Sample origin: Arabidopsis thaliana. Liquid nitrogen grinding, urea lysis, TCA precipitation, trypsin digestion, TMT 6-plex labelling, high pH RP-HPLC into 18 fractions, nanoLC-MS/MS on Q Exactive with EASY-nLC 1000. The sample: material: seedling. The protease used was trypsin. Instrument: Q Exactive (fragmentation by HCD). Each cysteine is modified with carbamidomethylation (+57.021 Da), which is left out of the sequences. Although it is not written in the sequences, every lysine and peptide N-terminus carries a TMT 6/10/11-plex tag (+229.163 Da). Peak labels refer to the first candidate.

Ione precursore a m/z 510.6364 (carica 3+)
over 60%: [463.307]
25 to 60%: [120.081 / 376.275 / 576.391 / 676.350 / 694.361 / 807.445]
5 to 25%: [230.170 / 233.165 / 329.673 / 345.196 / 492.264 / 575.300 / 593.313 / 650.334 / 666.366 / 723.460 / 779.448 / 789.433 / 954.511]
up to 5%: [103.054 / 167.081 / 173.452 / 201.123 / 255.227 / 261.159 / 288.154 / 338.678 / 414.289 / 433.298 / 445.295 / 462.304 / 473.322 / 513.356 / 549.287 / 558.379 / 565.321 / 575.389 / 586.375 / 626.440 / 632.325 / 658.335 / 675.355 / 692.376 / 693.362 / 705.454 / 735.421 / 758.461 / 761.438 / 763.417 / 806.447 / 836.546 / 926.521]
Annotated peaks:
immonium F 120.081
internal LS 201.123
whole tag 230.170
internal LF-CO 233.165
internal LF 261.159
b1 345.196
y1 376.275
y2-H2O 445.295
y2 463.307
b2 492.264
y3-H2O 558.379
a3 565.321
b3-H2O 575.300
y3 576.391
b3 593.313
a4 666.366
b4-H2O 676.350
b4 694.361
y4-H2O 705.454
y4 723.460
a5 779.448
b5-H2O 789.433
b5 807.445
y5 836.546
a6 926.521
b6 954.511
Peptide: DFTTLFLSK [0.99]
Chemical formula: C67[13C]8H118N12[15N]2O19
Monoisotopic mass: 1528.8907 Da
Matched intensity: 88%
Backbone bonds with an ion: 8 of 8
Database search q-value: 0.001
Neutral mass: 1528.887 Da
Order not fixed by the main ion series: none